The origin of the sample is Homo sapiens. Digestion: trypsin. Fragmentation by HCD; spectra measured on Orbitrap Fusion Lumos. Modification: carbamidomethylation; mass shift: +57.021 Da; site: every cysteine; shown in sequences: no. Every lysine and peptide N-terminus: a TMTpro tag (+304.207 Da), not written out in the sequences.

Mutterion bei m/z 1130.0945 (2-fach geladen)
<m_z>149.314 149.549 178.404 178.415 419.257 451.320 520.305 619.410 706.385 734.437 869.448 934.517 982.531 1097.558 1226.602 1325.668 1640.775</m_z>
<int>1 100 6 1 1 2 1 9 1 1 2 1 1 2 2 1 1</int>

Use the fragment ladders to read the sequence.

The precursor at m/z 1130.0945, charge 2+, has a neutral mass of 2258.174 Da.

Take water plus a proton (19.018) as the start and read the y series from the C-terminus:
y1 451.320: +432.302 = K(+304.21)
y3 619.410: +168.090 = a gap that fits A + P (order open)
y4 734.437: +115.027 = D
y6 934.517: +200.080 = a gap that fits A + E (order open)
MH+ exceeds the last y ion by 1324.66, corresponding to an open gap

Reading from the N-terminal end, the b series starts at a proton (1.007):
b1 419.257: +418.250 = N with the terminal +304.21
b2 520.305: +101.048 = T
b3 706.385: +186.080 = W
b4 869.448: +163.063 = Y
b5 982.531: +113.083 = L/I
b6 1097.558: +115.027 = D
b7 1226.602: +129.044 = E
b8 1325.668: +99.066 = V
b ion 1640.775: +315.107 = a gap that fits E + W (order open)
Difference between MH+ less water and the last b ion: 600.40 = an open gap

Putting the steps together: NTWYLDEV<gap 200.080>D<gap 168.090>K. This is not a full sequence. Any L could be I.

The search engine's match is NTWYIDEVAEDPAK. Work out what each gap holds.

AE accounts for the 200.080 gap (calc. 200.080).
PA accounts for the 168.090 gap (calc. 168.090).
Peptide mass: 2258.172 Da (calculated).

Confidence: 99%
What each peak is: {"619.410": "y_3", "451.320": "y_1", "869.448": "b_4", "1226.602": "b_7", "1097.558": "b_6", "1640.775": "b_11", "982.531": "b_5", "1325.668": "b_8", "706.385": "b_3", "934.517": "y_6", "734.437": "y_4", "419.257": "b_1", "520.305": "b_2"}